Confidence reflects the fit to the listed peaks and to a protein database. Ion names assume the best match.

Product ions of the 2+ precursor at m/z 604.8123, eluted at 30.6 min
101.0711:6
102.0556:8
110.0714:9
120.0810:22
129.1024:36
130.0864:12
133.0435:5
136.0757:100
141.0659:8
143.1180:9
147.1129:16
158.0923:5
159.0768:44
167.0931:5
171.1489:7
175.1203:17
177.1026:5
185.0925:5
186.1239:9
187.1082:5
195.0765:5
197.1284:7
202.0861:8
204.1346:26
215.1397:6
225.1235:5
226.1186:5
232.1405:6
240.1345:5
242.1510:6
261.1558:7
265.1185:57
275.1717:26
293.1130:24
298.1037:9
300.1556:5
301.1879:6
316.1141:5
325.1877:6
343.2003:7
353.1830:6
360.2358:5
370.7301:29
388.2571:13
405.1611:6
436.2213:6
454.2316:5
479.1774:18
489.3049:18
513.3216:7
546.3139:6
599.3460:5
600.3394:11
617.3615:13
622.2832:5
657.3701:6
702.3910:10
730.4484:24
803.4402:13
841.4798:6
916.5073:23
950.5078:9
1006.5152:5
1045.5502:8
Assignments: 147.1129 y_1 +K | 204.1346 y_2 +G | 275.1717 y_3 +A | 388.2571 y_4 +L | 489.3049 y_5 +T | 617.3615 y_6 +Q | 730.4484 y_7 +L | 916.5073 y_8 +E[Carbamidomethyl] | 1045.5502 y_9 +E | 293.1130 b_2 +YE | 479.1774 b_3 +E[Carbamidomethyl] | 129.1024 y_1-H2O | 130.0864 y_1-NH3 | 186.1239 y_2-H2O | 187.1082 y_2-NH3 | 599.3460 y_6-H2O | 600.3394 y_6-NH3 | 265.1185 a_2 | 197.1284 internal TL-H2O | 215.1397 internal TL | 242.1510 internal LQ | 298.1037 internal EE[Carbamidomethyl]-H2O | 300.1556 internal E[Carbamidomethyl]L | 316.1141 internal EE[Carbamidomethyl] | 325.1877 internal LQT-H2O | 343.2003 internal LQT | 101.0711 immonium Q | 102.0556 immonium E | 136.0757 immonium Y
Potential peptides:
#1 YEE[Carbamidomethyl]LQTLAGK	fairly confident
Precursor mass error: +1.3 ppm | Matched intensity: 62% | Bonds covered: 9 of 9 | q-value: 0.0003 | From protein: Keratin, type II cytoskeletal 8 (KRT8, A0A5F5PVN6) | Organism: Equus caballus | Order not shown by the fragments: none

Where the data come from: The analysed material came from Equus caballus. Embryo samples concentrated on 10K Amicon filters, short SDS-PAGE, in-gel reduction, alkylation, LysC and trypsin digestion; nano-LC on a 50 cm C18 EasySpray column coupled to a Q Exactive HF-X, data-dependent acquisition, MaxQuant analysis. Experimental condition: material: embryo (conceptus). Enzyme used for proteolysis: trypsin. Dissociation method: HCD.